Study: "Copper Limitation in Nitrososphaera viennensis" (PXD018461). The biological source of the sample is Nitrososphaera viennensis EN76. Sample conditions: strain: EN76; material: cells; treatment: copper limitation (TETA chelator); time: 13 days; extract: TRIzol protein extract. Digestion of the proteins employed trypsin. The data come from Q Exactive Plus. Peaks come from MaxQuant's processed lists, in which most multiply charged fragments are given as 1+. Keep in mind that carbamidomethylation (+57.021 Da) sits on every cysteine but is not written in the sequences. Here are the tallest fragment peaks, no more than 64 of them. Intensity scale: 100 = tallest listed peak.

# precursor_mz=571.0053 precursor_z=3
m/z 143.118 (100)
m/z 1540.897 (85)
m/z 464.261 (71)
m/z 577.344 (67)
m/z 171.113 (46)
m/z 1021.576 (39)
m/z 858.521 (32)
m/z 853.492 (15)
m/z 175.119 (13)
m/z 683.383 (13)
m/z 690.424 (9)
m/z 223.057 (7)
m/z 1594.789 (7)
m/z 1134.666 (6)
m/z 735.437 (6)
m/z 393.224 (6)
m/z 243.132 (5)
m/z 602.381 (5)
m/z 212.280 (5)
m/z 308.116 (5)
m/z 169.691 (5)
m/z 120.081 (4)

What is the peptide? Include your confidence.
  AVANIRLDPAILAAFR, probability 99%

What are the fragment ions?
ion	m/z
y1	175.12
y3	393.22
y4	464.26
y5	577.34
y6	690.42
y8	858.52
y13(2+)	735.44
y14	1540.90
b2	171.11
b8	853.49
b10	1021.58
b11	1134.67
a2	143.12
immonium F	120.08

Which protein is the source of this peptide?
Putative phosphomethylpyrimidine kinase (thiD, A0A060HDX8), residues 386 to 401.

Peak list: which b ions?
b2, b8, b10 and b11.